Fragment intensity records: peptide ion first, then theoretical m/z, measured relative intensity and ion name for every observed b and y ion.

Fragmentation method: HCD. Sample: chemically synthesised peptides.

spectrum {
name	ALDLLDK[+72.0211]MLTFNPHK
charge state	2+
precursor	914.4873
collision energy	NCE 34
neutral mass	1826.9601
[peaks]
147.113 | 10 [y1+]
185.128 | 26 [b2+]
284.172 | 20 [y2+]
300.155 | 100 [b3+]
381.224 | 55 [y3+]
413.239 | 26 [b4+]
495.267 | 12 [y4+]
526.324 | 3 [b5+]
641.350 | 3 [b6+]
642.336 | 12 [y5+]
743.383 | 26 [y6+]
841.467 | 3 [b7+]
856.468 | 24 [y7+]
972.507 | 20 [b8+]
987.508 | 26 [y8+]
1085.591 | 3 [b9+]
1187.624 | 16 [y9+]
1302.651 | 32 [y10+]
1415.735 | 13 [y11+]
1528.819 | 2 [y12+]
}

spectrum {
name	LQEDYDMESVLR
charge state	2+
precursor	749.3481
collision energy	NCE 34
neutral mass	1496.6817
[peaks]
175.119 | 100 [y1+]
242.150 | 56 [b2+]
288.203 | 11 [y2+]
474.303 | 25 [y4+]
603.346 | 7 [y5+]
734.387 | 50 [y6+]
849.413 | 33 [y7+]
1012.477 | 40 [y8+]
1127.504 | 36 [y9+]
1256.546 | 81 [y10+]
}

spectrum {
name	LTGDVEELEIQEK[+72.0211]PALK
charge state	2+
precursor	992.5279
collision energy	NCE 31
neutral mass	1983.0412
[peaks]
147.113 | 34 [y1+]
215.139 | 52 [b2+]
260.197 | 16 [y2+]
387.187 | 14 [b4+]
428.287 | 100 [y4+]
628.403 | 6 [y5+]
757.445 | 24 [y6+]
856.951 | 9 [y14++]
885.504 | 70 [y7+]
986.468 | 11 [b9+]
998.588 | 16 [y8+]
1127.631 | 44 [y9+]
1227.610 | 7 [b11+]
1240.715 | 33 [y10+]
1597.868 | 37 [y13+]
1769.917 | 7 [y15+]
}